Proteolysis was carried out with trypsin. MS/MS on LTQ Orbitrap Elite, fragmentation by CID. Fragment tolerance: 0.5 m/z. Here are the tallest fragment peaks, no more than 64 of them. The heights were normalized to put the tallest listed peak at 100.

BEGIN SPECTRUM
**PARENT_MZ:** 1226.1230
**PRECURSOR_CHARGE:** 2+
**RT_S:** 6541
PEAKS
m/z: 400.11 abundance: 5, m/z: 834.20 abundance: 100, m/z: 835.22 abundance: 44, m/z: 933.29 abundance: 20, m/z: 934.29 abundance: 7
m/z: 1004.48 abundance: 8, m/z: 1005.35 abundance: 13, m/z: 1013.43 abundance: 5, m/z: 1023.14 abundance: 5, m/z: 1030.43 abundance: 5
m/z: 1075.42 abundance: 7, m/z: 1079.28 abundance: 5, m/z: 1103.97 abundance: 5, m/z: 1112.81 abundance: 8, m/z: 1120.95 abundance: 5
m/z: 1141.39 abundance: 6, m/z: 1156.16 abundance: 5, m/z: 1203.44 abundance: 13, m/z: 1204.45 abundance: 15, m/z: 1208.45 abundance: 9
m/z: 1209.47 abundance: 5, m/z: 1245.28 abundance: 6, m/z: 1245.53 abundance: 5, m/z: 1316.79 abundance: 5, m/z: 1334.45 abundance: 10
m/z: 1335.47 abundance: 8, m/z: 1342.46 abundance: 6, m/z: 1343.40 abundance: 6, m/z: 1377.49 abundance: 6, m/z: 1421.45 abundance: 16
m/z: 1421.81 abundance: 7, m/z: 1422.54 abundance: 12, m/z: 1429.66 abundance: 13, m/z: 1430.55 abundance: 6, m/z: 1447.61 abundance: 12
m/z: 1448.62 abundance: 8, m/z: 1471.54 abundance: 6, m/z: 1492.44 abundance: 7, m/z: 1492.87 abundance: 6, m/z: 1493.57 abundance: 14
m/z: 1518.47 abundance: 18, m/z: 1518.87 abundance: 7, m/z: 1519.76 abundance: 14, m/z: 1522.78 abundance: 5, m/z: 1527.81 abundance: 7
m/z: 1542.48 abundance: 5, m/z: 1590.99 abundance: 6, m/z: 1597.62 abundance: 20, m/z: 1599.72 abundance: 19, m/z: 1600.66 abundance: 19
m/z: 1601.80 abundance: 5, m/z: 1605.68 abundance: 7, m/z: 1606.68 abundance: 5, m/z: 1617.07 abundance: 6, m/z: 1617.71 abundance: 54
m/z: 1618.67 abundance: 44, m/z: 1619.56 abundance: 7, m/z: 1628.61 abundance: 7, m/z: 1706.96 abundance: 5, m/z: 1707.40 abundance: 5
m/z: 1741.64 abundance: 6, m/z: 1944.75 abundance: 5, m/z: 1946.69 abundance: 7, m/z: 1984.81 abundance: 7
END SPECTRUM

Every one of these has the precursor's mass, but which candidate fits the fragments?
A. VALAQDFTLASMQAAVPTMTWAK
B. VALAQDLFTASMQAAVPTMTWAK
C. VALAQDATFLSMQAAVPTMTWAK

Answer: A (VALAQDFTLASMQAAVPTMTWAK).

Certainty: confident, 99%
Fragment matches: 834.20 is y(7) | 835.22 is y(7)+i | 933.29 is y(8) | 934.29 is y(8)+i | 1004.48 is y(9) | 1013.43 is b(10)-17 | 1030.43 is b(10) | 1075.42 is y(10) | 1203.44 is y(11) | 1334.45 is y(12) | 1335.47 is y(12)+i | 1421.45 is y(13) | 1429.66 is b(14)-18 | 1447.61 is b(14) | 1448.62 is b(14)+i | 1492.44 is y(14) | 1518.47 is b(15) | 1599.72 is b(16)-18 | 1605.68 is y(15) | 1606.68 is y(15)+i | 1617.71 is b(16) | 1618.67 is b(16)+i | 1946.69 is b(19)